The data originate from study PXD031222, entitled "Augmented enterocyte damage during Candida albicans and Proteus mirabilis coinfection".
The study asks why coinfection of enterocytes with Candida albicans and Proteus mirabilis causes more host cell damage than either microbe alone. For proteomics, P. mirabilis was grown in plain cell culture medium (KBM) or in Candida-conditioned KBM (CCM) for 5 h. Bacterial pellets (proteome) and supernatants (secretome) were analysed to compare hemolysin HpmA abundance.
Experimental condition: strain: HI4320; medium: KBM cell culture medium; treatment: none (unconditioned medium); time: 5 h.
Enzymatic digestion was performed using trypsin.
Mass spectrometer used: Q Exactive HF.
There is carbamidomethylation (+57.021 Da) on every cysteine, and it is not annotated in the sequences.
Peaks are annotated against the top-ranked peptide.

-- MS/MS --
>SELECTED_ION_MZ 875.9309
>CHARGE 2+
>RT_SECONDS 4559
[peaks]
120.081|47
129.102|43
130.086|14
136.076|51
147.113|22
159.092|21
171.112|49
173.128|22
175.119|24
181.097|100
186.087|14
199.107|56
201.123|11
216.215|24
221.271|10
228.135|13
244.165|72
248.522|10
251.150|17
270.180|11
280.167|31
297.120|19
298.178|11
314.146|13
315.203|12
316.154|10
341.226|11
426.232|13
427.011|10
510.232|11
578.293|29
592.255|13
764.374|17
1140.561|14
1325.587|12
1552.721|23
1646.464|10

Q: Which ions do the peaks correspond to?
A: 147.113 [y1 +K], 244.165 [y2 +P], 578.293 [y5 +GNY], 764.374 [y6 +W], 1140.561 [y9 +VNY], 199.107 [b2 +PT], 298.178 [b3 +V], 426.232 [b4 +Q], 129.102 [y1-H2O], 130.086 [y1-NH3], 181.097 [b2-H2O], 280.167 [b3-H2O], 171.112 [a2], 270.180 [a3], 173.128 [internal TV-CO], 186.087 [internal QG], 201.123 [internal TV], 228.135 [internal VQ], 314.146 [internal QGQ], 136.076 [imm Y], 159.092 [imm W]

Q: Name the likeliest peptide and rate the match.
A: PTVQGQVNYWGNYPK, confident, 99%